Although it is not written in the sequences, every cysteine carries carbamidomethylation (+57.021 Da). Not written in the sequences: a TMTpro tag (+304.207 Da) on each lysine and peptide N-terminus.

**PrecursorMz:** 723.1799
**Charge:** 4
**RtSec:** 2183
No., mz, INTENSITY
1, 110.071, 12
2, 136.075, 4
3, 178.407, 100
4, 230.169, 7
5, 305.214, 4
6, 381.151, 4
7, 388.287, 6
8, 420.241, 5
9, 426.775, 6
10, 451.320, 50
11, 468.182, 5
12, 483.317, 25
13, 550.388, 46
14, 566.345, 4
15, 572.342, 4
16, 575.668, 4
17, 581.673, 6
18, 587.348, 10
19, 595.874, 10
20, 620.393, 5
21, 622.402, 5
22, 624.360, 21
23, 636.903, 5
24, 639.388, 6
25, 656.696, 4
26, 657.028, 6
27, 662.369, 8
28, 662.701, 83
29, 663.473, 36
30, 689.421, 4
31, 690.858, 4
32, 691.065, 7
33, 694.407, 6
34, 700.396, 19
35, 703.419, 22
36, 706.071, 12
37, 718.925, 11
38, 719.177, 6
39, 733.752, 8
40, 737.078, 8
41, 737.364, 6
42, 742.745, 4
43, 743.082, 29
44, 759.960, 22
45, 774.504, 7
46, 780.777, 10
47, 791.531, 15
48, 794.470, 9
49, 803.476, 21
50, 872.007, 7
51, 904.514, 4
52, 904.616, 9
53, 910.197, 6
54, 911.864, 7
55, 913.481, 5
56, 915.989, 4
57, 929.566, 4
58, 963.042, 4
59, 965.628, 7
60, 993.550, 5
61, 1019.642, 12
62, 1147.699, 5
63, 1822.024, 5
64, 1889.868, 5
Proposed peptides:
#1 DKLPQSQLSHQDLQLVK, probability 0.99
Modifications: only the fixed ones
Formula: C110[13C]21H220N28[15N]6O37
Precursor error: -0.0 ppm
Explained intensity: 67%
Bond coverage: 15 of 16
Source protein: Ribosomal protein S6 kinase alpha-1 (RPS6KA1, Q15418)
Location: 679-695
Taxon: Homo sapiens
Neutral mass: 2888.690 Da
Peaks accounted for:
- 110.071: immonium H
- 305.214: whole tag
- 381.151: internal HQD
- 420.241: b1
- 426.775: b2 2+
- 451.320: y1
- 468.182: internal SHQD
- 483.317: b3 2+
- 550.388: y2
- 581.673: b10 3+
- 595.874: b5 2+
- 624.360: b11 3+
- 639.388: b6 2+
- 662.701: b12 3+
- 663.473: y3
- 694.407: b7-H2O 2+
- 700.396: b13 3+
- 703.419: b7 2+
- 718.925: precursor-NH3 4+
- 719.177: precursor-NH3 4+ isotope
- 743.082: b14 3+
- 759.960: b8 2+
- 774.504: y4-NH3
- 780.777: b15 3+
- 791.531: y4
- 794.470: b9-H2O 2+
- 803.476: b9 2+
- 872.007: b10 2+
- 904.616: y5
- 963.042: y14 2+
- 965.628: b3
- 993.550: b12 2+
- 1019.642: y6
- 1147.699: y7

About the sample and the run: Taxon: Homo sapiens. Digestion enzyme: trypsin. Spectra from Orbitrap Fusion Lumos, fragmentation method HCD.